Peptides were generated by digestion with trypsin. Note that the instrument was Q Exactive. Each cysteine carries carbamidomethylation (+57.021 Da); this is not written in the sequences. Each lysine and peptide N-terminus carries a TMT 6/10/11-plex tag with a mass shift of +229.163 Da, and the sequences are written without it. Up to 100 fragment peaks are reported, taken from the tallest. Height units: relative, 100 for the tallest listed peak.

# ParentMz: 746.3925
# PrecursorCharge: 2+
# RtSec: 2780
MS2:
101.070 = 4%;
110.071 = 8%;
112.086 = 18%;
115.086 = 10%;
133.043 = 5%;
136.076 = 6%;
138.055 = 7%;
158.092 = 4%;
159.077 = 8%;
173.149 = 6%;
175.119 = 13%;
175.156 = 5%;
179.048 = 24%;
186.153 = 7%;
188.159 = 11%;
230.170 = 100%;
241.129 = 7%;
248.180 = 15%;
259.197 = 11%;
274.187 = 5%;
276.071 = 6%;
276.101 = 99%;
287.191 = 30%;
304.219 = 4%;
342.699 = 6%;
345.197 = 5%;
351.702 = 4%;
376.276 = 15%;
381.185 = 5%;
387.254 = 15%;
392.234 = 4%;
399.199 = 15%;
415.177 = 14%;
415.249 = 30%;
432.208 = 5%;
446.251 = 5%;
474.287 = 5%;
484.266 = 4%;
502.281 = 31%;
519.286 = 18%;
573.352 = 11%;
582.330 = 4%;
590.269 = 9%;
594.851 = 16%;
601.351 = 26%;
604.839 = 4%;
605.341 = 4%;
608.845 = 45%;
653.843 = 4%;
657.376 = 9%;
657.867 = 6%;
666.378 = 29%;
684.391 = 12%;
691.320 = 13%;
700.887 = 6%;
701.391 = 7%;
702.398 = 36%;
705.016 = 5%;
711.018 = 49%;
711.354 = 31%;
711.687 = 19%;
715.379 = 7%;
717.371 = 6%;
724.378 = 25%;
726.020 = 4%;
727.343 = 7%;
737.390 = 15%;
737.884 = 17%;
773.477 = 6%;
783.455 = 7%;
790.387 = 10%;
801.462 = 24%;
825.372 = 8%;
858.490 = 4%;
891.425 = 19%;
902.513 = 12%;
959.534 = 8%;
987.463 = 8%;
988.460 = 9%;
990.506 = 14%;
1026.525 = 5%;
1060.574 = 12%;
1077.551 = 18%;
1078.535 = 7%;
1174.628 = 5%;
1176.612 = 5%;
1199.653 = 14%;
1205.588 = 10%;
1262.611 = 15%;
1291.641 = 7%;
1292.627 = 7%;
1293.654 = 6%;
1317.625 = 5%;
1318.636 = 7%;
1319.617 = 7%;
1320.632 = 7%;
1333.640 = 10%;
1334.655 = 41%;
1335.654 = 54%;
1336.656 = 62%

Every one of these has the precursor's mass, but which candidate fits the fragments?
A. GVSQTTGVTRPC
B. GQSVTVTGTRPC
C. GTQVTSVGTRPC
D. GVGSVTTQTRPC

B, GQSVTVTGTRPC.

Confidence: 99%
Annotated peaks: imm. Q 101.070 | imm. R-NH3 112.086 | imm. C(cam) 133.043 | internal-TG 159.077 | y_1 179.048 | cleaved tag 230.170 | a_1 259.197 | y_2 276.101 | b_1 287.191 | a_2 387.254 | y_3-NH3 415.177 | b_2 415.249 | y_3 432.208 | a_3 474.287 | b_3-H2O 484.266 | b_3 502.281 | a_4 573.352 | y_5 590.269 | b_4 601.351 | b_10²⁺ 608.845 | b_11²⁺ 657.376 | b_5-H2O 684.391 | y_6 691.320 | b_5 702.398 | precursor-H2O²⁺ 737.390 | precursor-NH3²⁺ 737.884 | b_6-H2O 783.455 | y_7 790.387 | b_6 801.462 | y_8 891.425 | b_7 902.513 | b_8 959.534 | y_9 990.506 | b_9 1060.574 | b_10-NH3 1199.653 | y_11 1205.588